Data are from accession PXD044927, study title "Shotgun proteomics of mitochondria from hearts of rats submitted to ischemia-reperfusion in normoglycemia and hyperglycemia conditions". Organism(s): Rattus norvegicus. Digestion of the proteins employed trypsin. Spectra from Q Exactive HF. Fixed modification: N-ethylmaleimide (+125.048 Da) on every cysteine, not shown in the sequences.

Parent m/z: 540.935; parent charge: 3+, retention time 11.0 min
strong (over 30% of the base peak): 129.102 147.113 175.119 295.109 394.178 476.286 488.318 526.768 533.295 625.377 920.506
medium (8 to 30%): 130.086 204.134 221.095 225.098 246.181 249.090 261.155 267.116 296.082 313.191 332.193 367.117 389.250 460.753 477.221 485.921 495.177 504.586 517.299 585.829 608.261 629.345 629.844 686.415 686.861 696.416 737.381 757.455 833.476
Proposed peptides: {"M(ox)TDSHISHAHVTIR": "99%"}
PTMs: oxidation on M1
Chemical formula: C67H109N23O22S
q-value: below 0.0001
Observed mass: 1619.783 Da
Order not fixed by the main ion series: T12-I13
Assignments: 488.318 is y4 | 175.119 is y1 | 625.377 is y5 | 920.506 is y8 | 696.416 is y6 | 313.191 is y5²⁺ | 389.250 is y3 | 686.861 is y12²⁺ | 585.829 is y10²⁺ | 460.753 is y8²⁺ | 629.844 is y11²⁺ 13C | 629.345 is y11²⁺ | 249.090 is b2 | 737.381 is y13²⁺ | 517.299 is y9²⁺ | 833.476 is y7 | 221.095 is a2